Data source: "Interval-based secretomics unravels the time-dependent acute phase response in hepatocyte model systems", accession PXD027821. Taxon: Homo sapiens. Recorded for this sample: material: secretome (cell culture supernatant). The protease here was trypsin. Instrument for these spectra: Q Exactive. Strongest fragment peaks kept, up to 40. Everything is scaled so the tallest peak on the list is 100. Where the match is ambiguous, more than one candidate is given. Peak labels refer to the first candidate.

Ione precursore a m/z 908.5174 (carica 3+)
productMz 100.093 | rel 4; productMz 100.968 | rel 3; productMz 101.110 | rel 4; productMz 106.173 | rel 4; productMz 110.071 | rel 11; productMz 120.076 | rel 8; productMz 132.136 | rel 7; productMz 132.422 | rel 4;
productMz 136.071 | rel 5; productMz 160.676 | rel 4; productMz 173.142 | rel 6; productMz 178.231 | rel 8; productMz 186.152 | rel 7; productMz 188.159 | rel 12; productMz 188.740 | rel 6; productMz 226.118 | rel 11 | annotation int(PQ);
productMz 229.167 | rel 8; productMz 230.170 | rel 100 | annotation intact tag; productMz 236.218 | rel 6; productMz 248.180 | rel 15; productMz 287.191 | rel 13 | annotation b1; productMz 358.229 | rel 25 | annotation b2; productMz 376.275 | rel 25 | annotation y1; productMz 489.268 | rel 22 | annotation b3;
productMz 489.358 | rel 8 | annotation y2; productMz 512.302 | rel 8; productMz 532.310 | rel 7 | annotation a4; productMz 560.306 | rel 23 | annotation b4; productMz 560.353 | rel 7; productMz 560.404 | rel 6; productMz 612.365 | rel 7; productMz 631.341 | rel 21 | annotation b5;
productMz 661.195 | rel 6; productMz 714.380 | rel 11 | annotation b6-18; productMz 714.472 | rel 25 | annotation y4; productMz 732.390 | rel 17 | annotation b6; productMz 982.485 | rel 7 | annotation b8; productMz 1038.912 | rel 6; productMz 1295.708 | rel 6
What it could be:
#1 (+229.16)-GAMAATYSALNSSK(+229.16)PTPQLK(+229.16) - 0.99
PTMs: a TMT 6/10/11-plex tag on the N-terminus, a TMT 6/10/11-plex tag on K14 and a TMT 6/10/11-plex tag on K20
Molecular formula: C112[13C]12H206N27[15N]3O35S
Mass error: +0.3 ppm
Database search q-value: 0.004
From protein: Ribosomal protein S6 kinase alpha-1 (RPS6KA1, Q15418)
Location: 696-715
Order not fixed by the main ion series: Y7-S8, A9-T16, P17-Q18